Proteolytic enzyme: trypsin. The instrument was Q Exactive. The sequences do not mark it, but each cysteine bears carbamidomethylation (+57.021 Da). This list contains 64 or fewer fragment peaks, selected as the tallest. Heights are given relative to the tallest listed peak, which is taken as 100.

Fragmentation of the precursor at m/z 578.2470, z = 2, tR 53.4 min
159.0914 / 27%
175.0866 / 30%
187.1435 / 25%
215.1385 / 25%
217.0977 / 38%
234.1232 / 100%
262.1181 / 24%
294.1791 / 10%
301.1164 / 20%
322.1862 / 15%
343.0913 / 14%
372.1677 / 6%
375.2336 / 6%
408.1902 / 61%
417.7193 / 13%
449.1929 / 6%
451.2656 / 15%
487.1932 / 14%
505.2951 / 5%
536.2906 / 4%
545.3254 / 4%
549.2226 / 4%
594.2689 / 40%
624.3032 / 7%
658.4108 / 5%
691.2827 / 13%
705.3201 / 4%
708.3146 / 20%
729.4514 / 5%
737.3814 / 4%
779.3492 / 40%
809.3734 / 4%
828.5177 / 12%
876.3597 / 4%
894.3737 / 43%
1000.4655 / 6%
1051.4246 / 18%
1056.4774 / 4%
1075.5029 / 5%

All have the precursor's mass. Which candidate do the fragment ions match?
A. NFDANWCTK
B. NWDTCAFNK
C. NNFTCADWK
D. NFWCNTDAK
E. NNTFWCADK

Answer: A

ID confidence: 0.99
Assigned peaks: imm. W (159.0914); a2 (234.1232); b2 (262.1181); internal DAN (301.1164); internal ANW (372.1677); y3 (408.1902); internal DANW (487.1932); y4 (594.2689); y5-17 (691.2827); y5 (708.3146); y6 (779.3492); y7-18 (876.3597); y7 (894.3737)